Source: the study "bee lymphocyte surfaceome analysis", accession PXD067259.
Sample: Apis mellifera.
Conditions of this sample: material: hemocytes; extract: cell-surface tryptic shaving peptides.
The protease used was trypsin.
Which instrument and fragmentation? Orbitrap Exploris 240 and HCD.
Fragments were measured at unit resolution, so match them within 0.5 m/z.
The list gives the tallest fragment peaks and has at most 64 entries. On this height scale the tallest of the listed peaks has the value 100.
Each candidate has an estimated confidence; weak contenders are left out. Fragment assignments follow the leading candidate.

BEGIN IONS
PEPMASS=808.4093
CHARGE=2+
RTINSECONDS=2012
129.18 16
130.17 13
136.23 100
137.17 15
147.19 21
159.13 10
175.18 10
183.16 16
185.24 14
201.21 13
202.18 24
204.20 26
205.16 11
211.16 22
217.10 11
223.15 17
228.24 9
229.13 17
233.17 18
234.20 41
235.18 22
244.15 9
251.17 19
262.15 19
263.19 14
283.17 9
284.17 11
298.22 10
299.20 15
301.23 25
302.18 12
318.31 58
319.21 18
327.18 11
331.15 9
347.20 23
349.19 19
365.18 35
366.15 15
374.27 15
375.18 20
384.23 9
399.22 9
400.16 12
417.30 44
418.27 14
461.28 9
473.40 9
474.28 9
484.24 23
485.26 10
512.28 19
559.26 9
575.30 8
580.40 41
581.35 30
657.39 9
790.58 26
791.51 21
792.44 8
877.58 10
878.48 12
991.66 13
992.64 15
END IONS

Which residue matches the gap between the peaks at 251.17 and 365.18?
The spacing of 114.01 matches asparagine (N), whose residue mass is 114.04.

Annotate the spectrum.
y1 +K 147.19, y2 +G 204.20, y3 +N 318.31, y4 +V 417.30, y5 +Y 580.40, y7 +PI 790.58, y8 +S 877.58, y9 +N 991.66, b2 +YS 251.17, b3 +N 365.18, b4 +F 512.28, y1-H2O 129.18, y3-NH3 301.23, b2-H2O 233.17, b3-H2O 347.20, a2 223.15, a4 484.24, y4 isotope 418.27

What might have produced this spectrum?
YSNFINSPIYVNGK (high, 99%)

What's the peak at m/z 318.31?
m/z: 318.31 | Ion: y3 | Description: the last 3 residues (NGK), charge 1+